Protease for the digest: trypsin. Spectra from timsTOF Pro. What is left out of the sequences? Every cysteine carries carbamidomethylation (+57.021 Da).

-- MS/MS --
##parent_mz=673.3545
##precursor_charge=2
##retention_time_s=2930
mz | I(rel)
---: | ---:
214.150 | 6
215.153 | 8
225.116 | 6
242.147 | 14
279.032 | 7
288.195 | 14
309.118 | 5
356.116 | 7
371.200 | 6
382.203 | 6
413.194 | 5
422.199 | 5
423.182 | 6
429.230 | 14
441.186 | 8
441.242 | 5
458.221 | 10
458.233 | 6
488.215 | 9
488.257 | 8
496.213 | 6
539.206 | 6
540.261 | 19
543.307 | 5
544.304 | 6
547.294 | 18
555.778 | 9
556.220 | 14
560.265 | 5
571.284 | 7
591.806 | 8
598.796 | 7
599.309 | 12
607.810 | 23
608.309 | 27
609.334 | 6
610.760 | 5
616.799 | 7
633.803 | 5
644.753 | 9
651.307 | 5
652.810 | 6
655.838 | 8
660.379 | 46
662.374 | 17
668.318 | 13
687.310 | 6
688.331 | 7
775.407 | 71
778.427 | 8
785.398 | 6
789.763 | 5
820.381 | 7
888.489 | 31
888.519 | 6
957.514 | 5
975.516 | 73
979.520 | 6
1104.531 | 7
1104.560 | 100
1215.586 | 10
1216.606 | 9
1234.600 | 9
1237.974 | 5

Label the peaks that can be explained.
| m/z | ion |
|---|---|
| 547.294 | y4 |
| 660.379 | y5 |
| 775.407 | y6 |
| 888.489 | y7 |
| 975.516 | y8 |
| 1104.560 | y9 |
| 242.147 | b2 |
| 458.221 | b4 |
| 957.514 | y8-H2O |
| 1215.586 | y10-NH3 |
| 607.810 | y10-H2O++ |
| 668.318 | b6-H2O |
| 214.150 | a2 |
| 429.230 | int SLDL |
| 488.215 | int DLMQ |
| 608.309 | y10-H2O++ iso1 |

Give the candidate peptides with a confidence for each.
IQESLDLMQLR
Match probability: 99%

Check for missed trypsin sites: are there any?
Count: 0.